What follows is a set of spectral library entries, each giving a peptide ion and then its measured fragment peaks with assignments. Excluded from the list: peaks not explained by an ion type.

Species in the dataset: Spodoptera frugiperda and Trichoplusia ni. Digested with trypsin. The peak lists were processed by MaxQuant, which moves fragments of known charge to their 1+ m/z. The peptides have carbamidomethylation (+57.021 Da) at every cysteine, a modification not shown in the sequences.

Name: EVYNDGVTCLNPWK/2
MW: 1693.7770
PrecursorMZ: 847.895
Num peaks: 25
129.103 16 y1-H2O
130.087 10 y1-NH3
136.076 100 Imm-Y
147.113 17 y1
157.097 6 internal-GV
201.123 62 a2
211.108 10 b2-H2O
229.118 30 b2
230.077 8 internal-ND
256.145 10 internal-PW-CO
262.086 7 internal-TC
278.114 19 internal-YN
284.138 28 internal-PW
287.100 7 internal-NDG
333.192 15 y2
374.168 8 b3-H2O
393.140 10 internal-YND
430.245 63 y3
527.263 7 y4-NH3
544.288 16 y4
817.396 12 y6
918.450 39 y7
1074.540 17 y9
1189.564 11 y10
1303.607 8 y11
Certainty: secure

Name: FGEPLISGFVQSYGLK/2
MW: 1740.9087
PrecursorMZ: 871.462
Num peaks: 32
120.081 36 Imm-F
129.102 9 y1-H2O
136.076 10 Imm-Y
147.113 12 y1
177.102 10 a2
183.149 79 internal-PL-CO
187.071 8 internal-GE
205.097 36 b2
211.144 100 internal-PL
227.103 13 internal-EP
284.126 17 internal-GEP
292.129 11 internal-SGF
317.218 17 y3
324.228 19 internal-PLI
334.140 15 b3
391.198 9 internal-SGFV
397.211 6 internal-GEPL
431.193 6 b4
480.283 20 y4
516.284 8 a5
544.277 14 b5
567.314 31 y5
678.348 10 y6-NH3
695.372 19 y6
794.441 16 y7
941.509 10 y8
998.530 35 y9
1067.545 7 y10-H2O
1085.564 98 y10
1198.645 46 y11
1311.732 11 y12
1408.786 13 y13
Certainty: secure

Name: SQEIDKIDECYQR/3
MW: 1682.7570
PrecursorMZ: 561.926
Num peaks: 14
136.076 52 Imm-Y
158.092 26 y1-NH3
175.119 100 y1
199.071 14 b2-NH3
216.098 44 b2
244.129 28 internal-DK
303.177 19 y2
466.240 15 y3
626.270 23 y4
755.313 40 y5
870.339 81 y6
983.423 53 y7
1111.520 24 y8
1226.548 22 y9
Certainty: secure

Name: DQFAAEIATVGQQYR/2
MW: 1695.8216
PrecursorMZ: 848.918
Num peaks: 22
120.081 86 Imm-F
173.129 42 internal-TV-CO
175.119 21 y1
201.088 8 internal-AE
201.123 36 internal-TV
219.113 11 internal-FA
227.066 15 b2-NH3
244.093 100 b2
391.161 31 b3
445.170 9 b4-NH3
462.199 16 b4
533.234 10 b5
651.321 53 y5
662.276 11 b6
750.389 19 y6
851.437 40 y7
922.474 74 y8
1035.559 44 y9
1164.602 36 y10
1235.639 39 y11
1306.667 28 y12
1453.743 10 y13
Certainty: secure

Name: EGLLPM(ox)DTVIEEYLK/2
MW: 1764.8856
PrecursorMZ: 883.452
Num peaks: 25
129.102 17 y1-H2O
130.086 13 y1-NH3
136.076 20 Imm-Y
147.113 26 y1
169.061 12 b2-H2O
187.071 77 b2
245.096 22 internal-PM(ox)
260.197 14 y2
272.160 17 a3
282.145 20 b3-H2O
300.155 95 b3
360.121 24 internal-PM(ox)D
423.260 11 y3
461.170 9 internal-PM(ox)DT
552.304 13 y4
560.236 11 internal-PM(ox)DTV
673.323 10 internal-PM(ox)DTVI
681.344 22 y5
794.429 24 y6
893.502 9 y7
994.546 13 y8
1109.572 26 y9
1192.605 11 y10-CH4SO
1289.661 93 y11-CH4SO
1353.660 100 y11
Certainty: secure